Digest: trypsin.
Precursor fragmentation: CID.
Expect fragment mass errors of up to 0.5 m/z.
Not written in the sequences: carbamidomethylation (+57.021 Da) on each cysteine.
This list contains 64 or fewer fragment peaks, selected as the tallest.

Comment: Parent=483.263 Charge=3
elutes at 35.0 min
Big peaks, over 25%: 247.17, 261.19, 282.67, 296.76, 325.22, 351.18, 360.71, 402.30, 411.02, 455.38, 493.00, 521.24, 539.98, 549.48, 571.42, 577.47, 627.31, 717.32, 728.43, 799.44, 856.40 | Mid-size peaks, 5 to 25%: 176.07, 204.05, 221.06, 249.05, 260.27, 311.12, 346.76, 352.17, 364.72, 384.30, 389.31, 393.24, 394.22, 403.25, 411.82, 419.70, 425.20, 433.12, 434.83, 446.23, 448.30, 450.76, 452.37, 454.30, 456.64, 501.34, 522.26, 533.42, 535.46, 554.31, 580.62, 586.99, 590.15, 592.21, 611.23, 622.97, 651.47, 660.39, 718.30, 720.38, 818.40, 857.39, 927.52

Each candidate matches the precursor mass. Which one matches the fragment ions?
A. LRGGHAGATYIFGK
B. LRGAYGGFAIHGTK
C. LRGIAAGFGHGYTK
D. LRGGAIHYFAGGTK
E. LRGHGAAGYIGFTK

Option A. Ion types: b and y; matched: 23 for A, 3 for B, 5 for C, 7 for D and 16 for E.

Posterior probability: 99%
Explained peaks: 204.05 = y2, 351.18 = y3, 176.07 = y3²⁺, 627.31 = y5, 728.43 = y6, 364.72 = y6²⁺, 799.44 = y7, 856.40 = y8, 927.52 = y9, 384.30 = b4, 521.24 = b5, 261.19 = b5²⁺, 592.21 = b6, 296.76 = b6²⁺, 325.22 = b7²⁺, 720.38 = b8, 360.71 = b8²⁺, 493.00 = b10²⁺, 549.48 = b11²⁺, 622.97 = b12²⁺, 651.47 = b13²⁺, 446.23 = y4-H2O, 402.30 = b9-H2O²⁺, 522.26 = b5 M+1, 857.39 = y8 M+1